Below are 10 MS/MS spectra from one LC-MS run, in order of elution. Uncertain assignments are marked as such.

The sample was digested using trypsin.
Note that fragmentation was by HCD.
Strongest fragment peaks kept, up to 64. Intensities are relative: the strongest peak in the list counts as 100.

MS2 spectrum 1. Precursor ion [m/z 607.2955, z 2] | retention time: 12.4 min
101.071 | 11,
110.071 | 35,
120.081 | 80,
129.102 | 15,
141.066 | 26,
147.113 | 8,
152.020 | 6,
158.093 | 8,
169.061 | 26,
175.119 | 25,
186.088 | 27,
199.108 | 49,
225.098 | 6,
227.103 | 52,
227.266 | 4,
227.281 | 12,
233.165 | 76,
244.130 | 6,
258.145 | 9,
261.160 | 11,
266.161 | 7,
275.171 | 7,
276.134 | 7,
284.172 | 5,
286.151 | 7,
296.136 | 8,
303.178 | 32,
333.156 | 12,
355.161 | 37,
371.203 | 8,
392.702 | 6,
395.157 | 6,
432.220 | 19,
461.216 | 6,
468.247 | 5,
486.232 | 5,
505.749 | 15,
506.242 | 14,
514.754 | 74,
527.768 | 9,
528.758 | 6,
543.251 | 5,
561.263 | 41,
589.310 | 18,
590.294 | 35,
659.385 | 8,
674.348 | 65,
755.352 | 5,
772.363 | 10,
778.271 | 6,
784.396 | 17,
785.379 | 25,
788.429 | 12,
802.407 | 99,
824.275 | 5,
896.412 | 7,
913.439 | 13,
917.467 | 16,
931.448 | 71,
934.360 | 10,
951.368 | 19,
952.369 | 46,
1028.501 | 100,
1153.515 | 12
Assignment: ANPEQLEEQR
Estimated probability: 99%
Theoretical neutral mass: 1212.5735 Da; Mass error: +2.4 ppm; Intensity explained: 59%; Bond coverage: 8 of 9
Peak annotations: y1 = 175.119 | y2 = 303.178 | y3 = 432.220 | y4 = 561.263 | y5 = 674.348 | y6 = 802.407 | y7 = 931.448 | y8 = 1028.501 | y8²⁺ = 514.754 | b2 = 186.088 | y2-NH3 = 286.151 | y4-H2O = 543.251 | y6-H2O = 784.396 | y6-NH3 = 785.379 | y6-H2O²⁺ = 392.702 | y7-H2O = 913.439 | y8-H2O²⁺ = 505.749 | y8-NH3²⁺ = 506.242 | b2-NH3 = 169.061 | b4-NH3 = 395.157 | a2 = 158.093 | internal PE-CO = 199.108 | internal PE = 227.103 | internal PEQ = 355.161 | internal PEQL = 468.247 | Q immonium = 101.071

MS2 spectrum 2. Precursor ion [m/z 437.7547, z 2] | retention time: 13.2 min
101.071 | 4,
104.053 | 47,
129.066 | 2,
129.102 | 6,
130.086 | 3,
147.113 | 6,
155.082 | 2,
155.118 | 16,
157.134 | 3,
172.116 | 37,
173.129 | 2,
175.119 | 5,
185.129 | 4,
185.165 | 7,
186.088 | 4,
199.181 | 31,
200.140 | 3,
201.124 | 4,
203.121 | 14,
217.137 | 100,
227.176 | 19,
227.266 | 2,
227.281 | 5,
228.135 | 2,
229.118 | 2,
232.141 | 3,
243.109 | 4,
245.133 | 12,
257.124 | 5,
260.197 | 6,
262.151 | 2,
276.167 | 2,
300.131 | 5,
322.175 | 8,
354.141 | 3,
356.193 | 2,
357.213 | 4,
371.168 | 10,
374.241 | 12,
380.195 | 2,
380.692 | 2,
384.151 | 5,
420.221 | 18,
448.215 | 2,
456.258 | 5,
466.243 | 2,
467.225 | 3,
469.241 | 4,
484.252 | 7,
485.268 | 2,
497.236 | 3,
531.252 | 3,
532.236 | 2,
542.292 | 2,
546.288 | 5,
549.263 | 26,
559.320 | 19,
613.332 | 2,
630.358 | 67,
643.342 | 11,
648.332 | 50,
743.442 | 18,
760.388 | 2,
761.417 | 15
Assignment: ILVEGTSR
Estimated probability: 95%
Theoretical neutral mass: 873.4920 Da; Mass error: +3.3 ppm; Intensity explained: 25%; Bond coverage: 6 of 7
Peak annotations: y1 = 175.119 | y2 = 262.151 | y4 = 420.221 | y5 = 549.263 | y6 = 648.332 | y7 = 761.417 | b2 = 227.176 | y5-H2O = 531.252 | y5-NH3 = 532.236 | a2 = 199.181

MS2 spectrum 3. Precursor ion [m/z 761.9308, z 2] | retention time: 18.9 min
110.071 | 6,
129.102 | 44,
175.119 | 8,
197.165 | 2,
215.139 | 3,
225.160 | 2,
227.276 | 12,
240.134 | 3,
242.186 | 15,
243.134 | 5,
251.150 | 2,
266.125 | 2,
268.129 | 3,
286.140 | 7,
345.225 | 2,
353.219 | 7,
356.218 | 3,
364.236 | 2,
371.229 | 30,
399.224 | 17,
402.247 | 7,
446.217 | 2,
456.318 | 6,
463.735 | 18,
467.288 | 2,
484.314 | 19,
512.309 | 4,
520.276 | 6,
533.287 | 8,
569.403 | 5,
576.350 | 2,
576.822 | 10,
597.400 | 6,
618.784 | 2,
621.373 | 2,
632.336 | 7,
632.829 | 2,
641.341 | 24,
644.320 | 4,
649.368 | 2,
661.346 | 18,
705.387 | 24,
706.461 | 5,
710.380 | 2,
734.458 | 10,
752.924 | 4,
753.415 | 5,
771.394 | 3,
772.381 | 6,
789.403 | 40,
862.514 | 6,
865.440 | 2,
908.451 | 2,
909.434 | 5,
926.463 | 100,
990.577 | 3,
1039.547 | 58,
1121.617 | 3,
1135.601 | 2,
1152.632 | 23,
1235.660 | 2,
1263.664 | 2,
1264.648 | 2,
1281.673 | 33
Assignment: LKEIIHQQMGGLR
Estimated probability: 99%
Theoretical neutral mass: 1521.8450 Da; Mass error: +1.4 ppm; Intensity explained: 84%; Bond coverage: 12 of 12
Peak annotations: y1 = 175.119 | y3 = 345.225 | y4 = 402.247 | y5 = 533.287 | y6 = 661.346 | y7 = 789.403 | y8 = 926.463 | y8²⁺ = 463.735 | y9 = 1039.547 | y9²⁺ = 520.276 | y10 = 1152.632 | y10²⁺ = 576.822 | y11 = 1281.673 | y11²⁺ = 641.341 | y12²⁺ = 705.387 | b2 = 242.186 | b3 = 371.229 | b4 = 484.314 | b5 = 597.400 | b6 = 734.458 | b7 = 862.514 | b8 = 990.577 | b9 = 1121.617 | b11 = 1235.660 | y6-NH3 = 644.320 | y7-NH3 = 772.381 | y8-NH3 = 909.434 | y10-NH3 = 1135.601 | y11-H2O = 1263.664 | y11-NH3 = 1264.648 | y11-H2O²⁺ = 632.336 | y11-NH3²⁺ = 632.829 | b2-NH3 = 225.160 | b3-H2O = 353.219 | b4-NH3 = 467.288 | a4 = 456.318 | a5 = 569.403 | a6 = 706.461 | p-H2O²⁺ = 752.924 | p-NH3²⁺ = 753.415 | internal EI-CO = 215.139 | internal EI = 243.134 | internal IH = 251.150 | internal HQ = 266.125 | internal EII = 356.218 | internal IIH = 364.236 | H immonium = 110.071

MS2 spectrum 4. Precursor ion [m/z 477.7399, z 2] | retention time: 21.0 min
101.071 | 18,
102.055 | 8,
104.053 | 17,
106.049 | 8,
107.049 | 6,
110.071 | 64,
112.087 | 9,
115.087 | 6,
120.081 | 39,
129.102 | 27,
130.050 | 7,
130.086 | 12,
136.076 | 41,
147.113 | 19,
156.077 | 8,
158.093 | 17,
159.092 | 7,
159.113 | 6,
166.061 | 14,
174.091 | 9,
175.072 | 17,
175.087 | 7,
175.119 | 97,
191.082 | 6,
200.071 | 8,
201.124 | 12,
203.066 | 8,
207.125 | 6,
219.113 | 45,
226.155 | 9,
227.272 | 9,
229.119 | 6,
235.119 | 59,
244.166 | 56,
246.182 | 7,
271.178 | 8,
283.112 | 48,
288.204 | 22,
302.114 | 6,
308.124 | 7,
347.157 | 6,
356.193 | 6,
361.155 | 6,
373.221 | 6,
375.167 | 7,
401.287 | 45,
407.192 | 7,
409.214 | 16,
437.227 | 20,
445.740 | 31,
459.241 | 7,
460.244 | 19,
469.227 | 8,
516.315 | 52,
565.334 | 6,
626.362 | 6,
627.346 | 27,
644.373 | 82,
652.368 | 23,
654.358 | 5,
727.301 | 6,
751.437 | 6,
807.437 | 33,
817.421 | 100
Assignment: M[+15.9949]YQDLIR
Estimated probability: 99%
Theoretical neutral mass: 953.4641 Da; Mass error: +1.3 ppm; Intensity explained: 43%; Bond coverage: 6 of 6
Peak annotations: y1 = 175.119 | y2 = 288.204 | y3 = 401.287 | y4 = 516.315 | y5 = 644.373 | y6 = 807.437 | y1-NH3 = 158.093 | y2-NH3 = 271.178 | y5-H2O = 626.362 | y5-NH3 = 627.346 | b3-CH4SO = 375.167 | a2 = 283.112 | p-CH4SO²⁺ = 445.740 | p-NH3²⁺ = 469.227 | Q immonium = 101.071 | M immonium = 104.053 | R-NH3 immonium = 112.087 | Y immonium = 136.076

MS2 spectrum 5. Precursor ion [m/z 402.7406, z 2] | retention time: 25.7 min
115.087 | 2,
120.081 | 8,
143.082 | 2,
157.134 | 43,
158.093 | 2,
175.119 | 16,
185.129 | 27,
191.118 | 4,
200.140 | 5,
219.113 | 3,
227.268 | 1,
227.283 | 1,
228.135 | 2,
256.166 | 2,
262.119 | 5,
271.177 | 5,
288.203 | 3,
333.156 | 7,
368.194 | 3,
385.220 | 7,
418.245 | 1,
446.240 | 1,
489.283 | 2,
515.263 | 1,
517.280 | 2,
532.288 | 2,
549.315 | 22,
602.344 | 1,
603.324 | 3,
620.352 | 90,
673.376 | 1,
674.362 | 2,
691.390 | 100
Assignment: LAANLFR
Estimated probability: 50%
Could also be: LAANFLR (20%); something unlisted (30%)
Peak annotations (top candidate): y1 = 175.119 | y4 = 549.315 | y5 = 620.352 | y6 = 691.390 | b2 = 185.129 | b3 = 256.166 | y1-NH3 = 158.093 | y3-NH3 = 418.245 | y4-NH3 = 532.288 | y5-NH3 = 603.324 | y6-NH3 = 674.362 | a2 = 157.134 | internal AA-CO = 115.087 | internal AA = 143.082 | internal NL-CO = 200.140 | internal NL = 228.135 | internal ANLF = 446.240 | F immonium = 120.081

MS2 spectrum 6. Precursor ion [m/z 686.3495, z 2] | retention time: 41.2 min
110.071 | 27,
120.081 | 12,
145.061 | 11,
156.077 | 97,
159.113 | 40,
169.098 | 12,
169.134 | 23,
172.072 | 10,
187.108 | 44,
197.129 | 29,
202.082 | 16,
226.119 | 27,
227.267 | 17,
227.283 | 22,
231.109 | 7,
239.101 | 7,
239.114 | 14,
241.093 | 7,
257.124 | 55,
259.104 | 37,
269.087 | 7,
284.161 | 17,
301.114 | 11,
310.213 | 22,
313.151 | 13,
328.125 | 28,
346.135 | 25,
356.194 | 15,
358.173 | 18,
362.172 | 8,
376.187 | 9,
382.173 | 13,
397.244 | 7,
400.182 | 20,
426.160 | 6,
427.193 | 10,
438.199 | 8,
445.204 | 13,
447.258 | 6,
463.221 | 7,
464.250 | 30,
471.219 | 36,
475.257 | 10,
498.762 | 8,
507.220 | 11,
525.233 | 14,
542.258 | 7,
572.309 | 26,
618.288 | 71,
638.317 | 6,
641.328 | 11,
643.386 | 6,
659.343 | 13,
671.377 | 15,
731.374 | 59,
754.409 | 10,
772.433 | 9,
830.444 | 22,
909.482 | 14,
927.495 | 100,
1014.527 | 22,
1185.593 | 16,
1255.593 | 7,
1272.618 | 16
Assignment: no confident match

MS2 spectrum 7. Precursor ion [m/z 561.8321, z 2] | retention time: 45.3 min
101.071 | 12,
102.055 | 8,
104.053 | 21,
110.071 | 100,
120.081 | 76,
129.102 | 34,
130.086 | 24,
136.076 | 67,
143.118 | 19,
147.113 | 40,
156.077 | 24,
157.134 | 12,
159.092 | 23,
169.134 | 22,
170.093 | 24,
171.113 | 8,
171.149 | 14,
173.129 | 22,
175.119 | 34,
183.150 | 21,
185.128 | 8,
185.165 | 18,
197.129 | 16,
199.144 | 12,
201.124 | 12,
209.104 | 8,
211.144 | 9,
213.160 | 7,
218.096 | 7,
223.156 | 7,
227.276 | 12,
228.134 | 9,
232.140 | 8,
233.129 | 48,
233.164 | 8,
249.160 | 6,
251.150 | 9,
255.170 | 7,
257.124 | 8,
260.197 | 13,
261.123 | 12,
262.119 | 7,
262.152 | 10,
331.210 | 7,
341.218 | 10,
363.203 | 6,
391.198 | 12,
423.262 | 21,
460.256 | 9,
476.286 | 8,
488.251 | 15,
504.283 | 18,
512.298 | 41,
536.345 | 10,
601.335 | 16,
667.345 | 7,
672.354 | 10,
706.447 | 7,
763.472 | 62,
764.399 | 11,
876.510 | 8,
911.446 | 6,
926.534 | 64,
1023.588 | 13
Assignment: VPYGGLIYIK
Estimated probability: 99%
Theoretical neutral mass: 1121.6485 Da; Mass error: +1.0 ppm; Intensity explained: 40%; Bond coverage: 8 of 9
Peak annotations: y1 = 147.113 | y2 = 260.197 | y3 = 423.262 | y4 = 536.345 | y6 = 706.447 | y7 = 763.472 | y8 = 926.534 | y9 = 1023.588 | y9²⁺ = 512.298 | b2 = 197.129 | y1-H2O = 129.102 | y1-NH3 = 130.086 | a2 = 169.134 | internal GGL = 228.134 | internal GGLI = 341.218 | internal YGGL = 391.198 | internal PYGGL = 488.251 | internal PYGGLI = 601.335 | Y immonium = 136.076

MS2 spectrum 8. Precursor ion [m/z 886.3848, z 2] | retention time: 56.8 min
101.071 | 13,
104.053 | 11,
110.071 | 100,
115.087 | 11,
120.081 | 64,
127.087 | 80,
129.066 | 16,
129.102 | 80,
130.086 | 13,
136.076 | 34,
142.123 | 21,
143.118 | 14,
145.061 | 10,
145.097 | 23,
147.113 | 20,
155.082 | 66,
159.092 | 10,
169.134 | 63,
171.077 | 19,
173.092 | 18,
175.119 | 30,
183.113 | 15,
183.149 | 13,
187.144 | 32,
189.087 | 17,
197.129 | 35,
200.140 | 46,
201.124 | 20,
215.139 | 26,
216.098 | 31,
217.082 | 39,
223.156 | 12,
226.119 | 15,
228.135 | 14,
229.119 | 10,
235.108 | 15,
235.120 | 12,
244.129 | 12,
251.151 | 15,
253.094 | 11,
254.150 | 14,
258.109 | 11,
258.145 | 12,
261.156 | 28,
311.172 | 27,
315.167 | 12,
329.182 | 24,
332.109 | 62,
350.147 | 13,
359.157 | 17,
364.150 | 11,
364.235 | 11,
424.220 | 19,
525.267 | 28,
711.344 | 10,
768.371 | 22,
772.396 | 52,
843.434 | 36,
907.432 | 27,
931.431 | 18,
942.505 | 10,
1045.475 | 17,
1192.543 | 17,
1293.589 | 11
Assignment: TDDFTFNYGWTYNK
Estimated probability: 99%
Theoretical neutral mass: 1770.7526 Da; Mass error: +1.4 ppm; Intensity explained: 33%; Bond coverage: 12 of 13
Peak annotations: y1 = 147.113 | y2 = 261.156 | y3 = 424.220 | y4 = 525.267 | y5 = 711.344 | y6 = 768.371 | y7 = 931.431 | y8 = 1045.475 | y9 = 1192.543 | y10 = 1293.589 | b2 = 217.082 | b3 = 332.109 | y1-H2O = 129.102 | y1-NH3 = 130.086 | y2-NH3 = 244.129 | a2 = 189.087 | internal DFT = 364.150 | F immonium = 120.081 | Y immonium = 136.076 | W immonium = 159.092

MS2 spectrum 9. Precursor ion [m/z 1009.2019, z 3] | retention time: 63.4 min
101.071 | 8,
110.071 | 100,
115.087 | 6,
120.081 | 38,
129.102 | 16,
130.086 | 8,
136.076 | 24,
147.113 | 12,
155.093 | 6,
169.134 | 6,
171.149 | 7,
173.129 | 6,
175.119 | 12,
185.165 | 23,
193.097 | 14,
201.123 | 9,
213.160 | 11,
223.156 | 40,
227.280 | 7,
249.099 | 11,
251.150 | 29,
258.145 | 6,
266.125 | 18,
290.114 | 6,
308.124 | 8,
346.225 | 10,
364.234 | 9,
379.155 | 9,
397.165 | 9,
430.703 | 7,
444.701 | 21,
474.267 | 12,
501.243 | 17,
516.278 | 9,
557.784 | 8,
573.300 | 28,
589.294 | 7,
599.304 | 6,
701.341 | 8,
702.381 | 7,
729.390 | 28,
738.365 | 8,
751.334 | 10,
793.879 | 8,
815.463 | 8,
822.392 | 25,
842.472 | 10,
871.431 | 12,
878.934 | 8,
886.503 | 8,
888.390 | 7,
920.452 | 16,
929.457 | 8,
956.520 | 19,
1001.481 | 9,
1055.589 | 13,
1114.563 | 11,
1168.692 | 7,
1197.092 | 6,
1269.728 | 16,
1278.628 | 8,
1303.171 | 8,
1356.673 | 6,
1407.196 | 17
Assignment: HQMPAWHLITADGQGITLVNIGVGPSNAK
Estimated probability: 90%
Theoretical neutral mass: 3024.5604 Da; Mass error: +7.8 ppm; Intensity explained: 68%; Bond coverage: 18 of 28
Peak annotations: y1 = 147.113 | y5 = 516.278 | y6 = 573.300 | y8 = 729.390 | y9 = 842.472 | y10 = 956.520 | y11 = 1055.589 | y13 = 1269.728 | b2 = 266.125 | b3 = 397.165 | b6 = 751.334 | b7 = 888.390 | b7²⁺ = 444.701 | b8 = 1001.481 | b8²⁺ = 501.243 | b9 = 1114.563 | b9²⁺ = 557.784 | b12²⁺ = 701.341 | b14²⁺ = 793.879 | b15²⁺ = 822.392 | b16²⁺ = 878.934 | b17²⁺ = 929.457 | y1-H2O = 129.102 | y1-NH3 = 130.086 | y2-NH3 = 201.123 | b2-NH3 = 249.099 | b3-H2O = 379.155 | b10-H2O²⁺ = 599.304 | b17-H2O²⁺ = 920.452 | internal LV-CO = 185.165 | internal LV = 213.160 | internal HL-CO = 223.156 | internal HL = 251.150 | internal HLI = 364.234 | Q immonium = 101.071 | H immonium = 110.071

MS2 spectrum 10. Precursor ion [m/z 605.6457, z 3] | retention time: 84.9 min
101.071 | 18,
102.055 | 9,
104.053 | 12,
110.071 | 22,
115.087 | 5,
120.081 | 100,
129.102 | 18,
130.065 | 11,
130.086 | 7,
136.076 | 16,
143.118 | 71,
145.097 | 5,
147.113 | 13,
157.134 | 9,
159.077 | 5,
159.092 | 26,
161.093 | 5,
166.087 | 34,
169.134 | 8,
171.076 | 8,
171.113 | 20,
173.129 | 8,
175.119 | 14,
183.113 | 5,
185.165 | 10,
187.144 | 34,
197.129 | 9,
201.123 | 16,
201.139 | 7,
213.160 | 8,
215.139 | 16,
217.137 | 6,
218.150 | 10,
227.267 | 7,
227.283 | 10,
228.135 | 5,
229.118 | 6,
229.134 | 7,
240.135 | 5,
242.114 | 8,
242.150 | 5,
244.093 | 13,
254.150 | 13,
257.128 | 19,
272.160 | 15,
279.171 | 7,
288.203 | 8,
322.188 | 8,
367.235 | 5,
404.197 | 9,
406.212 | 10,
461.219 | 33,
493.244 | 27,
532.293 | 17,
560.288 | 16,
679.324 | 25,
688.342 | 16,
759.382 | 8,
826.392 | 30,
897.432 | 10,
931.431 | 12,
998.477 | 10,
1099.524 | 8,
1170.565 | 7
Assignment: no reliable match
Part of the spectrum fits: GITITSAATTAFWSGMAK (3+), giving y1 = 147.113 | b2 = 171.113 | y2 = 218.150 | b3 = 272.160 | y4 = 406.212 | y5 = 493.244 | y6 = 679.324 | y7 = 826.392 | y8 = 897.432 | y9 = 998.477 | y10 = 1099.524 | y11 = 1170.565